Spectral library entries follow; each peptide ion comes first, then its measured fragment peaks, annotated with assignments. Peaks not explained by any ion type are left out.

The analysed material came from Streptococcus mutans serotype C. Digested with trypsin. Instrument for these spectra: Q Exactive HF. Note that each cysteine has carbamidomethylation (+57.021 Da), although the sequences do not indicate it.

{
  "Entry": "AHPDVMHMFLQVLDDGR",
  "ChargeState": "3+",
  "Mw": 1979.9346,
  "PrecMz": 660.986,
  "msms": [[158.0923, 2, "y1-NH3"], [175.1193, 5, "y1"], [181.1082, 37, "a2"], [209.1030, 100, "b2"], [213.0866, 17, "internal-PD"], [232.1400, 45, "y2"], [241.1129, 2, "internal-MH-CO"], [242.1494, 2, "internal-LQ"], [269.1058, 12, "internal-MH"], [312.1555, 26, "internal-PDV"], [347.1671, 25, "y3"], [368.1747, 4, "internal-VMH"], [394.6791, 16, "b7++"], [400.1483, 5, "internal-MHM"], [443.1974, 7, "internal-PDVM"], [460.2002, 4, "b8++"], [462.1947, 8, "y4"], [520.2498, 6, "b5"], [575.2792, 20, "y5"], [580.2538, 22, "internal-PDVMH"], [651.2890, 12, "b6"], [657.3174, 4, "y6-NH3"], [665.8328, 2, "y11++"], [674.3452, 23, "y6"], [711.2957, 16, "internal-PDVMHM"], [784.3888, 4, "y7-H2O"], [785.3793, 12, "y7-NH3"], [788.3522, 6, "b7"], [802.4067, 20, "y7"], [886.9297, 11, "y15++"], [887.4269, 19, "y15++ M+1"], [915.4879, 28, "y8"], [1045.5184, 2, "y9-NH3"], [1062.5562, 50, "y9"], [1193.5970, 39, "y10"], [1330.6472, 21, "y11"], [1461.6869, 5, "y12"]]
}
Certainty: 99%

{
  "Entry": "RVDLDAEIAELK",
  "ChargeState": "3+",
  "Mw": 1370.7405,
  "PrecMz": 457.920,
  "msms": [[102.0552, 36, "immonium E"], [112.0867, 5, "immonium R-NH3"], [120.0809, 52, "b2-NH3++"], [129.1024, 57, "y1-H2O"], [129.1128, 5, "a1"], [130.0860, 20, "y1-NH3"], [147.1127, 42, "y1"], [173.0925, 11, "internal-AE-CO"], [185.1282, 14, "internal-IA"], [201.0869, 27, "internal-AE"], [260.1966, 41, "y2"], [314.1703, 19, "internal-AEI"], [371.1994, 42, "b3"], [389.2400, 6, "y3"], [460.2762, 54, "y4"], [484.2877, 31, "b4"], [573.3614, 35, "y5"], [599.3141, 100, "b5"], [670.3505, 37, "b6"], [684.3927, 7, "y6-H2O"], [702.3991, 14, "y6"], [771.3970, 7, "a7"], [799.3942, 39, "b7"]]
}
Certainty: 99%

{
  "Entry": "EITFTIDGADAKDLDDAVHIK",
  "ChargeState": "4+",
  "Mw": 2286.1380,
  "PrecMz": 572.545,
  "msms": [[215.1385, 100, "a2"], [225.1226, 14, "b2-H2O"], [260.1989, 14, "y2"], [326.1712, 38, "b3-H2O"], [357.2137, 13, "internal-KDL"], [397.2555, 15, "y3"], [567.3615, 10, "y5"], [670.3408, 13, "y12++"], [682.3801, 19, "y6"], [734.3731, 34, "y14++"], [791.8868, 58, "y15++"], [797.4165, 16, "y7"], [1025.5212, 47, "y9"], [1153.6316, 12, "y10"]]
}
Certainty: 90%